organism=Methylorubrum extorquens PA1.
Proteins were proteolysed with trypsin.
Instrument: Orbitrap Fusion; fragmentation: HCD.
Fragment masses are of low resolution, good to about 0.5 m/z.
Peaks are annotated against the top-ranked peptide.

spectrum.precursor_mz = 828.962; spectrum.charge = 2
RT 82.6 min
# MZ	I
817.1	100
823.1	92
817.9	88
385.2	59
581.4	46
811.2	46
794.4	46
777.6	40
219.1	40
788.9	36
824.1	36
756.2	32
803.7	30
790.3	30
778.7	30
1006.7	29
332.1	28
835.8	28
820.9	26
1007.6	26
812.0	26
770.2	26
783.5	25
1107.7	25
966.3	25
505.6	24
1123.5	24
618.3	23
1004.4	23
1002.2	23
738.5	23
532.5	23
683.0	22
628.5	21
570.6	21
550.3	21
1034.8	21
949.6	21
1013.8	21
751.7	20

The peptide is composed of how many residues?
A total of 16 residues.

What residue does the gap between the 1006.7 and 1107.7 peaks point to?
The residue mass of threonine (T) is 101.0, which matches the gap of 101.0.

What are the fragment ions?
y3 at 385.2, y5 at 581.4, y7 at 777.6, b2 at 219.1, y10 at 1006.7, b3 at 332.1, y11 at 1107.7, b5 at 550.3, y9 at 949.6

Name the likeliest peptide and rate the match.
#1 SMIAFTGATPVPVPIR | very strong

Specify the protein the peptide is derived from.
Aminotransferase (TK0001_3305, A0A2N9AR96), residues 130 to 145 (other genes whose proteins hold it: 2).

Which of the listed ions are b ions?
b2, b3 and b5.

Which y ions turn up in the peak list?
y3, y5, y7, y9, y10 and y11.

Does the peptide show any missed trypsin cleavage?
No missed cleavages.